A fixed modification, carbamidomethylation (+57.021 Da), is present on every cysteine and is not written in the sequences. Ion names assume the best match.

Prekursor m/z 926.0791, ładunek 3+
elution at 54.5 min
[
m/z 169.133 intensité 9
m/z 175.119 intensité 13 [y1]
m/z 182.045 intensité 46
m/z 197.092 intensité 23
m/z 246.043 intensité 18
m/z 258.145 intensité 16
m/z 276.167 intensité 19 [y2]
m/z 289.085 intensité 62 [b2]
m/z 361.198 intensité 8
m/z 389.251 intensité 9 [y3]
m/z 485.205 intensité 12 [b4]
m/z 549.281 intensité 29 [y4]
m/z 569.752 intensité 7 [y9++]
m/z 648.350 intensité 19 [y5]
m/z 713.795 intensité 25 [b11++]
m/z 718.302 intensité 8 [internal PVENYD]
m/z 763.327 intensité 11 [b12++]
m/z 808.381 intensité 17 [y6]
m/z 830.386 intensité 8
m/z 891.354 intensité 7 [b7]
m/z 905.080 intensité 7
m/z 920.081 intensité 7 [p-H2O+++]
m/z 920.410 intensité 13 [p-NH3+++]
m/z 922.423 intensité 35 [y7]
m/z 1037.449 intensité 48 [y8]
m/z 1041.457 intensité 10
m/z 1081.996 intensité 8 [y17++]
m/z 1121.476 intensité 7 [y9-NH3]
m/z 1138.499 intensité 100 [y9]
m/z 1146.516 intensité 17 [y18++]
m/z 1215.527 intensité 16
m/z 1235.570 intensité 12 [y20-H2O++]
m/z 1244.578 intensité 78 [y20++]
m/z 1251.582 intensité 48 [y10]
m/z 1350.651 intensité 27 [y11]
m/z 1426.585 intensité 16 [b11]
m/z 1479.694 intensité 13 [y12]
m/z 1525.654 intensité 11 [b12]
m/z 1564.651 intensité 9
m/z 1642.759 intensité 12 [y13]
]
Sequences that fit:
#1 [Acetyl]-DMPVENYDKYEVLTDNCVCITR (0.80)
Observed mass: 2775.215 Da

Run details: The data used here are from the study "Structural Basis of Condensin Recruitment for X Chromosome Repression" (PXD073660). The sample material stems from Caenorhabditis elegans. Sample details: treatment: BS3 cross-linking; dose: 0.5 mM BS3; extract: in-gel trypsin digest of cross-linked bands. The sample was digested using trypsin. Acquisition instrument: Orbitrap Ascend.